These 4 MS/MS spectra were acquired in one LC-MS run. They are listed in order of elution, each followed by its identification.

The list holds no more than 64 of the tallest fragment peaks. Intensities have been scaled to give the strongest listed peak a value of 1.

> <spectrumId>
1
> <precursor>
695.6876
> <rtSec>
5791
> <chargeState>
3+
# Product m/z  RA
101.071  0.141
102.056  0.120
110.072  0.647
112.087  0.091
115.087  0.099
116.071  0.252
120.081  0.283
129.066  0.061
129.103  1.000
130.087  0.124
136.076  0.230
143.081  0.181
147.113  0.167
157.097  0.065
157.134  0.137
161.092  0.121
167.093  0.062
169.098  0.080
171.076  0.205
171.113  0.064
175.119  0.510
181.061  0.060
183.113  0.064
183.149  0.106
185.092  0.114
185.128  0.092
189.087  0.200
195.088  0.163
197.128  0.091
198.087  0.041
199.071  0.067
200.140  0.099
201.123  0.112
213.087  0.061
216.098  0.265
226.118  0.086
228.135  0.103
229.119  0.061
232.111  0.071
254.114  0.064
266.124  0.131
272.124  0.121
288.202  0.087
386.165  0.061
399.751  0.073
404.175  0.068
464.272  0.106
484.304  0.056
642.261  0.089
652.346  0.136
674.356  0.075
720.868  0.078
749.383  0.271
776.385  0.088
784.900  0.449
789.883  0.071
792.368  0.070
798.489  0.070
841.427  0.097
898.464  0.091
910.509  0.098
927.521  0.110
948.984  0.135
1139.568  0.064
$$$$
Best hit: STTNIAGHFNDESPLGLRR - confident
Peak labels: 175.119 y1 +R, 798.489 y7, 399.751 y7(2+), 927.521 y8 +E, 464.272 y8(2+), 652.346 y11(2+) +FND, 720.868 y12(2+) +H, 749.383 y13(2+) +G, 784.900 y14(2+) +A, 898.464 y16(2+) +NI, 948.984 y17(2+) +T, 189.087 b2 +ST, 404.175 b4 +TN, 484.304 y4-NH3, 910.509 y8-NH3, 1139.568 y10-NH3, 776.385 y14-NH3(2+), 171.076 b2-H2O, 272.124 b3-H2O, 386.165 b4-H2O, 161.092 a2, 101.071 int. AG-CO, 129.066 int. AG, 157.097 int. SP-CO, 157.134 int. IA-CO, 167.093 int. GH-CO, 171.113 int. LG, 185.092 int. SP, 185.128 int. IA, 195.088 int. GH, 198.087 int. TN-H2O, 200.140 int. NI-CO, 216.098 int. TN, 228.135 int. NI, 266.124 int. AGH, 102.056 imm(E), 110.072 imm(H), 112.087 imm(R-NH3), 120.081 imm(F)

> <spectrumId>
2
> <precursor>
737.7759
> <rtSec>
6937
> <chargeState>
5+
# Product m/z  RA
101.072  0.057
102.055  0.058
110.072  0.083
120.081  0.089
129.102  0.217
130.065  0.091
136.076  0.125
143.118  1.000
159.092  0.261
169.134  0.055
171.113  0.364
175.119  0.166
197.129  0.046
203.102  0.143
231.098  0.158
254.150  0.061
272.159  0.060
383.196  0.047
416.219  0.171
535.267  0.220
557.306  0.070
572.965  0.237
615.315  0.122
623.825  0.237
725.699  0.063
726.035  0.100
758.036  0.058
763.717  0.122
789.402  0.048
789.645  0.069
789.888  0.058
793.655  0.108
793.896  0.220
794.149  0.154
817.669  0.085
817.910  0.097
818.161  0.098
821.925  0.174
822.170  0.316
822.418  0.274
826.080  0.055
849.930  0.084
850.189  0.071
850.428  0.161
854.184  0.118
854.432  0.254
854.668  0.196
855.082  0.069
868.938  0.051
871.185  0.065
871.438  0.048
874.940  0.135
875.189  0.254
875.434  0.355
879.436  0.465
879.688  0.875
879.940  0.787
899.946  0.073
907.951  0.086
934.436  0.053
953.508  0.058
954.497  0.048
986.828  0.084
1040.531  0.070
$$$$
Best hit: AVTELGRPVAESWNSQKDILEDRRGQVDTVC(cam)R - probable
Peak labels: 175.119 y1 +R, 535.267 y4 +TVC(cam), 934.436 y8, 623.825 y10(2+) +RR, 416.219 y10(3+), 572.965 y14(3+), 725.699 y18(3+), 763.717 y19(3+) +N, 986.828 y25(3+), 171.113 b2 +AV, 272.159 b3 +T, 615.315 y10-NH3(2+), 793.896 y13-NH3(2+), 850.428 y14-NH3(2+), 907.951 y15-NH3(2+), 254.150 b3-H2O, 383.196 b4-H2O, 854.432 b16-H2O(2+), 143.118 a2, 101.072 imm(Q), 102.055 imm(E), 159.092 imm(W), 726.035 y18(3+) 13C

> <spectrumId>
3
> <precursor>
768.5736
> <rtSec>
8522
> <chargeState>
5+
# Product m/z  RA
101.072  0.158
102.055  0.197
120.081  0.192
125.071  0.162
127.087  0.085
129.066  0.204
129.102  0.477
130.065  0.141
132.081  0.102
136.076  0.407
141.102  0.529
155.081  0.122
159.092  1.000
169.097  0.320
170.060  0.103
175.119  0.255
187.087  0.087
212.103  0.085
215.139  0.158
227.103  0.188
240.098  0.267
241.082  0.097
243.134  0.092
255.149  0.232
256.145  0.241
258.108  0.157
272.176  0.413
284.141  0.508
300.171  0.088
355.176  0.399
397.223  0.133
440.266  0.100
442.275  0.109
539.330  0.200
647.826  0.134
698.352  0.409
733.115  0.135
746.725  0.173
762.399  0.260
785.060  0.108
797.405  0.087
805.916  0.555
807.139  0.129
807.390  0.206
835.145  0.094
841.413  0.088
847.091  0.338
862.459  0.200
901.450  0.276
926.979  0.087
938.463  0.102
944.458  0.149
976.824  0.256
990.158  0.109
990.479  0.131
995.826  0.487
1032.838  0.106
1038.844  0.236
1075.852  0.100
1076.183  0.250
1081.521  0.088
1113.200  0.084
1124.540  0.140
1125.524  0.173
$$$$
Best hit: APWIEQEGPEYWDRETQISKTNTQTYRENLR - confident
Peak labels: 175.119 y1 +R, 647.826 y10(2+), 698.352 y11(2+) +T, 762.399 y12(2+) +K, 805.916 y13(2+) +S, 862.459 y14(2+) +I, 746.725 y18(3+), 785.060 y19(3+) +D, 847.091 y20(3+) +W, 901.450 y21(3+) +Y, 944.458 y22(3+) +E, 976.824 y23(3+) +P, 995.826 y24(3+) +G, 1038.844 y25(3+) +E, 1081.521 y26(3+) +Q, 1124.540 y27(3+) +E, 169.097 b2 +AP, 355.176 b3 +W, 797.405 y13-NH3(2+), 990.479 b9-H2O, 141.102 a2, 127.087 int. GP-CO, 155.081 int. GP, 215.139 int. IE-CO, 227.103 int. PE, 240.098 int. EQ-H2O, 243.134 int. IE, 256.145 int. PW-CO, 258.108 int. EQ, 272.176 int. WI-CO, 284.141 int. PW, 300.171 int. WI, 397.223 int. PWI, 101.072 imm(Q), 102.055 imm(E), 136.076 imm(Y), 159.092 imm(W)

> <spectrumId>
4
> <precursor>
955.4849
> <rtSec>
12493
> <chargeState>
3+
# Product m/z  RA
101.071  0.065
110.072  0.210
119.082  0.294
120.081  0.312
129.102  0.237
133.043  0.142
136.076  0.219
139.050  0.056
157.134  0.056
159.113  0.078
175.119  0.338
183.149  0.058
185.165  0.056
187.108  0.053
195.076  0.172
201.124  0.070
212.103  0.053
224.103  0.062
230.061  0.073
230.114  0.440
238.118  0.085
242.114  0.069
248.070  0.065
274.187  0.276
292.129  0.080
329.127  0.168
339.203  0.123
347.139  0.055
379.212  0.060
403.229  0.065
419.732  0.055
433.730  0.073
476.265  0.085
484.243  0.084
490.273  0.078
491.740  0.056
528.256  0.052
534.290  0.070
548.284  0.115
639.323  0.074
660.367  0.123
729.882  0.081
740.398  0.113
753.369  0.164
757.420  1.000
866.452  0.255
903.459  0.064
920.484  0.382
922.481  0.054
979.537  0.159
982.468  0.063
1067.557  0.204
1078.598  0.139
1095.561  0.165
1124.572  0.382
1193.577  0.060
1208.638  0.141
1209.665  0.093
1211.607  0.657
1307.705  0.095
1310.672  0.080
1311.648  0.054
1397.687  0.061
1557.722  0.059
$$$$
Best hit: TQPLQHYNLLVC(cam)SVSGFYPGSIEVR - confident
Peak labels: 175.119 y1 +R, 274.187 y2 +V, 403.229 y3 +E, 660.367 y6 +GSI, 757.420 y7 +P, 379.212 y7(2+), 920.484 y8 +Y, 1067.557 y9 +F, 1124.572 y10 +G, 1211.607 y11 +S, 1310.672 y12 +V, 1397.687 y13 +S, 1557.722 y14 +C(cam), 230.114 b2 +TQ, 982.468 b8, 491.740 b8(2+), 1095.561 b9 +L, 548.284 b9(2+), 1208.638 b10 +L, 1307.705 b11 +V, 740.398 y7-NH3, 903.459 y8-NH3, 212.103 b2-H2O, 159.113 int. SV-CO, 187.108 int. SV, 201.124 int. SI, 224.103 int. PGS-H2O, 230.061 int. C(cam)S-H2O, 242.114 int. PGS, 248.070 int. C(cam)S, 292.129 int. SGF, 329.127 int. VC(cam)S-H2O, 339.203 int. QPL, 347.139 int. VC(cam)S, 476.265 int. PLQH, 484.243 int. PGSIE, 528.256 int. HYNL, 639.323 int. PLQHY, 753.369 int. PLQHYN, 101.071 imm(Q), 110.072 imm(H), 120.081 imm(F), 133.043 imm(C(cam)), 136.076 imm(Y)

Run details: Species sampled: Homo sapiens. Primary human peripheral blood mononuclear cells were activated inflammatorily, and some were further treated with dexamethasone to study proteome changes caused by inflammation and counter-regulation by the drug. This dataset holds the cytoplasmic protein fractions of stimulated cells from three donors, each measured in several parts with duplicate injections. The sample: material: peripheral blood mononuclear cells; treatment: inflammatory stimulation; extract: cytoplasmic protein fraction; method: Q Exactive, shotgun LC-MS/MS. The spectra were recorded with HCD fragmentation.